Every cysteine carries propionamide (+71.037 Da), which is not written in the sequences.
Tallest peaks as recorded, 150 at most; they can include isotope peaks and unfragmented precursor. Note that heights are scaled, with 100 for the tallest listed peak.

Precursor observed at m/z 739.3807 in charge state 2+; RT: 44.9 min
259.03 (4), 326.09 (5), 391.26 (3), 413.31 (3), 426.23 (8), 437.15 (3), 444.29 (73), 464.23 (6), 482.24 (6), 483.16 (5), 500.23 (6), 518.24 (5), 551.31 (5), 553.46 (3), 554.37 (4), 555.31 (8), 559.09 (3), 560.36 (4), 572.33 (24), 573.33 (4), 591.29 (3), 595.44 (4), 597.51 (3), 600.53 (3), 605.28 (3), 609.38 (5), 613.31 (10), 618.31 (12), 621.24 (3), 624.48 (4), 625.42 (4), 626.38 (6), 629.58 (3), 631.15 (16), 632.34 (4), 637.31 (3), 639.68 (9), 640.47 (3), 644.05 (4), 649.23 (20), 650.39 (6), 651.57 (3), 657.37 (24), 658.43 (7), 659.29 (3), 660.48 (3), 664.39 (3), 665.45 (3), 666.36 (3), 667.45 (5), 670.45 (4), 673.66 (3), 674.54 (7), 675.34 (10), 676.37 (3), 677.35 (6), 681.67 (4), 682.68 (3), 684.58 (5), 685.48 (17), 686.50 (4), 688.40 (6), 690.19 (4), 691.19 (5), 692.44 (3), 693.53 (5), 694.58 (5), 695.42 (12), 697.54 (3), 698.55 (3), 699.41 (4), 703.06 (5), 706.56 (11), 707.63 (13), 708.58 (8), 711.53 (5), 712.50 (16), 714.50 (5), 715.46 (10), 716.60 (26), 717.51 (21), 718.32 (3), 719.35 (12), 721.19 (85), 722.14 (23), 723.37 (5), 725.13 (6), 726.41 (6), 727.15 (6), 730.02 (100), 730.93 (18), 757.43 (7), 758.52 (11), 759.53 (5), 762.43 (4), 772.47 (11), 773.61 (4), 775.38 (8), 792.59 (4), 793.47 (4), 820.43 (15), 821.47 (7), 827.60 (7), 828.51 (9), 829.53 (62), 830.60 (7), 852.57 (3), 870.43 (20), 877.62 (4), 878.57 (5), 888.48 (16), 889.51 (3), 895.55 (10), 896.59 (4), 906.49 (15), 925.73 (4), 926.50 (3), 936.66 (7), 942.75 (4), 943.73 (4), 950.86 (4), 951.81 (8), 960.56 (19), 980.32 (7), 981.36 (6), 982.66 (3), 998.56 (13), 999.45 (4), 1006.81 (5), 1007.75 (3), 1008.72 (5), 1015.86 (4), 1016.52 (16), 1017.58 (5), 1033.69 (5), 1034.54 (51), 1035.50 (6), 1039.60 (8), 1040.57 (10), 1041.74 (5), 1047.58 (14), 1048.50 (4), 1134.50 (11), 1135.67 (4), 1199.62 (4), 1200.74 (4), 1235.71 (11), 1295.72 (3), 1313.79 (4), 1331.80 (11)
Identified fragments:
m/z 444.29: y4
m/z 572.33: y5 +Q
m/z 685.48: y6 +L
m/z 772.47: y7 +S
m/z 829.53: y8 +G
m/z 960.56: y9 +M
m/z 1047.58: y10 +S
m/z 1134.50: y11 +S
m/z 1235.71: y12 +T
m/z 618.31: y12++
m/z 518.24: b5
m/z 649.23: b6 +M
m/z 906.49: b9 +GSL
m/z 1034.54: b10 +Q
m/z 554.37: y5-H2O
m/z 555.31: y5-NH3
m/z 667.45: y6-H2O
m/z 413.31: b4-H2O
m/z 500.23: b5-H2O
m/z 688.40: b7-H2O
m/z 775.38: b8-H2O
m/z 888.48: b9-H2O
m/z 1016.52: b10-H2O
m/z 1331.80: b13 or y13-NH3
m/z 730.02: p-H2O++
m/z 573.33: y5 13C
m/z 650.39: b6 13C
m/z 686.50: y6 13C
m/z 773.61: y7 13C
m/z 830.60: y8 13C
m/z 889.51: b9-H2O 13C
m/z 1035.50: b10 13C
m/z 1048.50: y10 13C
m/z 1135.67: y11 13C
Likeliest peptide: ELTSSMGSLQPTVK
Reliability: confident
Close rivals: none close
Mods: none
Theoretical neutral mass: 1476.7494 Da
Share of listed intensity explained: 41%
Protein match: Endonuclease MutS2 (mutS2, Q189Q3)
Position in protein: 616-629
Measured neutral mass: 1476.747 Da

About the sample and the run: Species of origin: Clostridioides difficile 630. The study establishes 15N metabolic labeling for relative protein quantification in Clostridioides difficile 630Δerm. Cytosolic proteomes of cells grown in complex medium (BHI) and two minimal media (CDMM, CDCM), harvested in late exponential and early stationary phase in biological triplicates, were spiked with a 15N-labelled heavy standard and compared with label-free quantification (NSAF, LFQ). The proteins underwent trypsin digestion. Data were collected with CID fragmentation on LTQ Orbitrap Velos. The fragment scans are low resolution (about ±0.5 m/z).